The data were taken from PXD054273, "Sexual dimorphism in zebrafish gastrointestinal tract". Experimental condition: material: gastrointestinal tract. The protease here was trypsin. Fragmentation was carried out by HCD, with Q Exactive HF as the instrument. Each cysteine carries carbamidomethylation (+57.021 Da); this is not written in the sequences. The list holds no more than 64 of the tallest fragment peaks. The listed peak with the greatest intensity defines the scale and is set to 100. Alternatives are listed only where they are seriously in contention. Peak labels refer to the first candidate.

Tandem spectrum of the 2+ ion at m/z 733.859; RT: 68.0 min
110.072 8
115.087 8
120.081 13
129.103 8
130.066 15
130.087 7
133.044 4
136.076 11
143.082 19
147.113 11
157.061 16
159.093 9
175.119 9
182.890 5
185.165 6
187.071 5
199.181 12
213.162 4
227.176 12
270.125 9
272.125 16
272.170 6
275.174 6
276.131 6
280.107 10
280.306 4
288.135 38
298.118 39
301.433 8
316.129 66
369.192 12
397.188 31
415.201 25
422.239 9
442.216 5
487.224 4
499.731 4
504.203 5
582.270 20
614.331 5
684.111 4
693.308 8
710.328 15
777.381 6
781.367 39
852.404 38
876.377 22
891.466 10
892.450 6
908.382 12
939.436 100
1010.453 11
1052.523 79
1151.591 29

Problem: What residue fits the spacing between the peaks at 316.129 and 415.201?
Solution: With a residue mass of 99.068, valine (V) matches the gap of 99.072.

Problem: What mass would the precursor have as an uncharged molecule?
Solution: Neutral mass: 1465.703 Da; formula: (m/z − 1.00728) × 2.

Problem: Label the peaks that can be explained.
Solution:
- 115.087: internal AA-CO
- 120.081: imm. F
- 129.103: y1-H2O
- 130.087: y1-NH3
- 133.044: imm. C(cam)
- 143.082: internal AA
- 147.113: y1
- 159.093: imm. W
- 185.165: internal VL-CO
- 213.162: internal VL
- 275.174: y2
- 288.135: a2
- 298.118: b2-H2O
- 316.129: b2
- 397.188: b3-H2O
- 415.201: b3
- 422.239: y3
- 582.270: y4
- 693.308: y5-NH3
- 710.328: y5
- 781.367: y6
- 852.404: y7
- 939.436: y8
- 1052.523: y9
- 1151.591: y10

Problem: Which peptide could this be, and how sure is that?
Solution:
1. EWVLSAAQCFQK, secure, 99%

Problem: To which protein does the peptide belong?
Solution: Uncharacterized protein isoform X1 (zgc:153968, A0AB32TFP4), residues 73 to 84.

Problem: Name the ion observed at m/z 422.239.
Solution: Peak at m/z 422.239, assigned y3: the last 3 residues (FQK), charge 1+.

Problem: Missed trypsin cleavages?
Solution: Missed sites: 0.